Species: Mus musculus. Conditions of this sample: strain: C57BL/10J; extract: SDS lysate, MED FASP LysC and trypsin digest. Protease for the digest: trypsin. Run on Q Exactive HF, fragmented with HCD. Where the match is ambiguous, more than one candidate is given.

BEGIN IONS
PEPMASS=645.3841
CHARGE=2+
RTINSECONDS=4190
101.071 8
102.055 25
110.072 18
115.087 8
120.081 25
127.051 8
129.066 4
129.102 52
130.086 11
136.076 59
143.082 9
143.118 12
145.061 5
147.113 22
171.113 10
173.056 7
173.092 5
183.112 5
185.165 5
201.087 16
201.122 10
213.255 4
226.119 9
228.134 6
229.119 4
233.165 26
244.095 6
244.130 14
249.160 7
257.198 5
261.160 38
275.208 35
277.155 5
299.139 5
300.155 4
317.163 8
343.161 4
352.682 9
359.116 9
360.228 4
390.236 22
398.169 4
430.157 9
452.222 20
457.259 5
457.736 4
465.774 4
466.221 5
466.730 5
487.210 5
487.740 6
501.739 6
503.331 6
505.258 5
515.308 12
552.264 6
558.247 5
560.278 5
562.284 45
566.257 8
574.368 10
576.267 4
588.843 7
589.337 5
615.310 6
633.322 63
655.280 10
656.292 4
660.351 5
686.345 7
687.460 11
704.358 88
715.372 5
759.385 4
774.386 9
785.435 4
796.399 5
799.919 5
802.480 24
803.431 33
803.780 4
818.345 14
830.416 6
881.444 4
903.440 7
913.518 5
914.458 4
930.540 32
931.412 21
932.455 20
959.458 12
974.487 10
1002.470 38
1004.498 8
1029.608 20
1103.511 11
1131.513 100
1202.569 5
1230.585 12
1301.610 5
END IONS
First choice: LFVQDLATRVK, high
Modifications: none; Explained intensity: 24%; Cleavages seen: 8 of 10; Protein match: Kinesin-1 heavy chain (Kif5b, Q61768); Protein positions: 802-812
Peak annotations:
| m/z | ion |
|---|---|
| 101.071 | immonium Q |
| 120.081 | immonium F |
| 129.102 | y1-H2O |
| 130.086 | y1-NH3 |
| 147.113 | y1 |
| 233.165 | a2 |
| 261.160 | b2 |
| 360.228 | b3 |
| 457.259 | y8-NH3++ |
| 465.774 | y8++ |
| 503.331 | y4 |
| 515.308 | y9++ |
| 574.368 | y5 |
| 588.843 | y10++ |
| 687.460 | y6 |
| 802.480 | y7 |
| 913.518 | y8-NH3 |
| 930.540 | y8 |
| 1029.608 | y9 |
Probable second peptide in the scan: GDYYRYLAEVAAGDDKK/3 at m/z 645.32, with b2 173.056, y2 275.208, y3 390.236, y5 562.284, y6 633.322, b5 655.280, y7 704.358, y8 803.431, b6 818.345, b8 1002.470, b9 1131.513, b10 1230.585